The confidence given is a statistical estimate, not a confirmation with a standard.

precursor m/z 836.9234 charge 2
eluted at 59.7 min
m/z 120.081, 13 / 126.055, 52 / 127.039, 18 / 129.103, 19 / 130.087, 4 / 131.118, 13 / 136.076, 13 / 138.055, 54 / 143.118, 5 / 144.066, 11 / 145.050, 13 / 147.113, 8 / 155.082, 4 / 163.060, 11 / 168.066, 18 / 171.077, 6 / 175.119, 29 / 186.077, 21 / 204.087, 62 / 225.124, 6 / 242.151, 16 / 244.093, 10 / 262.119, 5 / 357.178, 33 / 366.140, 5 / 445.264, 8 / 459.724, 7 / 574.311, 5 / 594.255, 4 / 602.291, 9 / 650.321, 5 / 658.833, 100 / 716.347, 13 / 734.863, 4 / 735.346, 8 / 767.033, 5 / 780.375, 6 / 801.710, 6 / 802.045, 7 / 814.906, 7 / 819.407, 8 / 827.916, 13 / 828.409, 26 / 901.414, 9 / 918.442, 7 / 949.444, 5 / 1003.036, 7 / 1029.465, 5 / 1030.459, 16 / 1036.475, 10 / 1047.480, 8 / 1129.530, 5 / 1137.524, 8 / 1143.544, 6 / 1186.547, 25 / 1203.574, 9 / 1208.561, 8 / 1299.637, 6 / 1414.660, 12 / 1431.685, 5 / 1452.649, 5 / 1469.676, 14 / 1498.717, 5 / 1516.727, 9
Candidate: LQDIGVENTEENRR - 0.99
Calculated mass: 1671.8176 Da | Intensity explained: 46% | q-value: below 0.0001
Assignments:
ion	m/z
y1	175.119
y3	445.264
y4	574.311
y7	918.442
y7^2	459.724
y8	1047.480
y10	1203.574
y10^2	602.291
y11^2	658.833
y12	1431.685
y12^2	716.347
y13^2	780.375
b2	242.151
b3	357.178
b13	1498.717
y7-NH3	901.414
y8-H2O	1029.465
y8-NH3	1030.459
y9-NH3	1129.530
y10-NH3	1186.547
y11-NH3	1299.637
y11-NH3^2	650.321
y12-NH3	1414.660
b2-NH3	225.124
precursor-H2O^2	827.916
precursor-NH3^2	828.409
internal QD	244.093

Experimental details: Organism(s): Bombyx mori. The study characterises the N-glycome and N-glycoproteome of the silkworm Bombyx mori larvae and pupae, including virus-susceptible and virus-resistant strains, and finds glucuronylated and phosphorylcholine-modified glycans. The deposited run is a HILIC-enriched tryptic glycopeptide sample used to identify which proteins carry these glycans. The sample: extract: HILIC glycopeptide enrichment, trypsin in-solution digest. Digestion protease: trypsin. Instrument: Q Exactive HF, HCD.